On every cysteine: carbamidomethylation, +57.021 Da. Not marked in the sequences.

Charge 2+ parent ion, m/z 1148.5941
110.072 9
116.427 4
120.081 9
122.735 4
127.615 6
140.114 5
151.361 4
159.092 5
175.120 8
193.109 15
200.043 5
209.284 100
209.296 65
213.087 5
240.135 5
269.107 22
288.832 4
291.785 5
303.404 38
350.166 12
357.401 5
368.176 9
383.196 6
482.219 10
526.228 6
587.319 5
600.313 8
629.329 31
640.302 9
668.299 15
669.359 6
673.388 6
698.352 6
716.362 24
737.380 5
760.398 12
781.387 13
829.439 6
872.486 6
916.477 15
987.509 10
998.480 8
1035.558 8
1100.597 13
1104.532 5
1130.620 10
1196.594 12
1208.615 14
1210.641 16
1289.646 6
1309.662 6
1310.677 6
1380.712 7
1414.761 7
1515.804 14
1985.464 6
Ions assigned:
  629.329 y5
  716.362 y6
  829.439 y7
  916.477 y8
  987.509 y9
  1100.597 y10
  1414.761 y13
  1515.804 y14
  269.107 b2
  368.176 b3
  482.219 b4
  668.299 b5
  781.387 b6
  1196.594 b10
  1309.662 b11
  1380.712 b12
  698.352 y6-H2O
  350.166 b3-H2O
  640.302 a5
  110.072 imm. H
  159.092 imm. W
Rank 1: HMVNWITTNVLASISPQQEK
Estimated confidence: 0.99
Mods: none
Molecular formula: C101H162N28O31S
Monoisotopic mass: 2295.1682 Da
Matched intensity: 38%
Bond coverage: 12 of 19
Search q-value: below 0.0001
Organism: Drosophila melanogaster
Stretches of unproven order: H1-M2, T8-V10, P16-K20

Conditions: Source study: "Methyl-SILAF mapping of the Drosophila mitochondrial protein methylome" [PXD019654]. Sample from Drosophila melanogaster. Proteins were subjected to digestion with trypsin. Precursors were fragmented using HCD.